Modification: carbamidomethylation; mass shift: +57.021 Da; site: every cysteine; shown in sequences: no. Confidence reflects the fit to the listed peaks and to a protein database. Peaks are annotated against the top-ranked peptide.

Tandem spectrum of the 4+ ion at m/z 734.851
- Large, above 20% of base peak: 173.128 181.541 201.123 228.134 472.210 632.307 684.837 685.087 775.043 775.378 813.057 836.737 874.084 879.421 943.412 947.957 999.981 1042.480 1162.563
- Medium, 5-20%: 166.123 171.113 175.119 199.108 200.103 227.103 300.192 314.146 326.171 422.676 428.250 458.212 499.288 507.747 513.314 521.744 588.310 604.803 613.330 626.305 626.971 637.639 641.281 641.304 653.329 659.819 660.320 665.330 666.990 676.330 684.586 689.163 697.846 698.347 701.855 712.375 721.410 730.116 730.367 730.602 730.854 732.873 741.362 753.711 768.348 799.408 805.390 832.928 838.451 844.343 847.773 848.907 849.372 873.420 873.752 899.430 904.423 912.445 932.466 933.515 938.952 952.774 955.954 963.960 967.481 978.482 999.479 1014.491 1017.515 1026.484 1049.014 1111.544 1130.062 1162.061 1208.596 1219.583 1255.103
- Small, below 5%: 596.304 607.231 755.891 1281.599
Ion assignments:
mz,ion
175.12,y1 +R
513.31,y5
721.41,y7 +HA
1281.60,y12
641.30,y12++
697.85,y13++ +L
741.36,y14++ +S
805.39,y15++ +Q
848.91,y16++ +S
899.43,y17++ +T
947.96,y18++ +P
632.31,y18+++
665.33,y19+++ +V
698.35,y20+++ +V
844.34,b8
422.68,b8++
943.41,b9 +V
472.21,b9++
1042.48,b10 +V
521.74,b10++
938.95,y18-H2O++
978.48,b10-CH4SO
1014.49,a10
228.13,int. AGV
Peptide: M(ox)CLAHSAGVVPTSQSLADMQDHAPAIGR [probable]
Modifications: oxidation on M1; Elemental formula: C121H198N38O41S3; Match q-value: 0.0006; Protein match: Proteasome adapter and scaffold protein ECM29 (ECPAS, Q5VYK3); Position in protein: 601-628; Measured neutral mass: 2935.375 Da

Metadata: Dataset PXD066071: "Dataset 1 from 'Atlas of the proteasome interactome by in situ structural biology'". The sample originates from Homo sapiens. Experimental condition: treatment: in situ SDA crosslinking with UV; fraction: SEC fraction 5. Proteolytic enzyme: trypsin. These spectra were measured on Orbitrap Eclipse.